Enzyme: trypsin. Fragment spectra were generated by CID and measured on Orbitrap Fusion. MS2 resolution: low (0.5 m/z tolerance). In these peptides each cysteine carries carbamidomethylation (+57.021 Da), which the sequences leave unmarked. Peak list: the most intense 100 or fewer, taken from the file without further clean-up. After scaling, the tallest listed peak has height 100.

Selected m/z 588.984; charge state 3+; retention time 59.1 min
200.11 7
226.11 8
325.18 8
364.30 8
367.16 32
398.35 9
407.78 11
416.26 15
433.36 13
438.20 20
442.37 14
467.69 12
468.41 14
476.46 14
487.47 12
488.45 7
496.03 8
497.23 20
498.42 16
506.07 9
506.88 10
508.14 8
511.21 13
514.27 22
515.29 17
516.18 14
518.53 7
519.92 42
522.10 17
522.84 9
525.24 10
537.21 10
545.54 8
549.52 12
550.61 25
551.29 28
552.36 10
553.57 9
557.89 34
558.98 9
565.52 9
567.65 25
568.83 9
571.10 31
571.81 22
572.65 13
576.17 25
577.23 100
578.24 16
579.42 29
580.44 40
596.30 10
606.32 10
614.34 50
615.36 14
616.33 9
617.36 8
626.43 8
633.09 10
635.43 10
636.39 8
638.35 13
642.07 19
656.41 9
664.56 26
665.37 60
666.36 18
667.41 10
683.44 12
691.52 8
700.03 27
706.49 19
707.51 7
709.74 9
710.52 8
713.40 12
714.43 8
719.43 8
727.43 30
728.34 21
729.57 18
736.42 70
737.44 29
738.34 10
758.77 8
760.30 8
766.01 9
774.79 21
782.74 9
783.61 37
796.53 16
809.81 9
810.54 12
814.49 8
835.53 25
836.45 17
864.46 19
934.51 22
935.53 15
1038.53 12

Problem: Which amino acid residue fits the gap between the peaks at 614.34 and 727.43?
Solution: The observed gap, 113.09, agrees with the residue mass of leucine or isoleucine (L/I), 113.08.

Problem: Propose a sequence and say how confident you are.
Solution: AQSLDVLSSQANIAGYK
Chance of being right: 99%

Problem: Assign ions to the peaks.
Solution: 736.42 -> y7 | 665.37 -> y6 | 614.34 -> b6 | 519.92 -> y10(2+) | 783.61 -> y15(2+) | 367.16 -> y3 | 727.43 -> b7 | 737.44 -> y7 iso1 | 551.29 -> y5 | 700.03 -> b14(2+) | 664.56 -> b13(2+) | 497.23 -> b5-H2O | 438.20 -> y4 | 864.46 -> y8 | 666.36 -> y6 iso1 | 615.36 -> b6 iso1 | 476.46 -> y9(2+) | 1038.53 -> y10 | 683.44 -> y13(2+) | 407.78 -> b8(2+) | 552.36 -> y5 iso1 | 596.30 -> b6-H2O | 814.49 -> b8 | 364.30 -> b7(2+) | 200.11 -> b2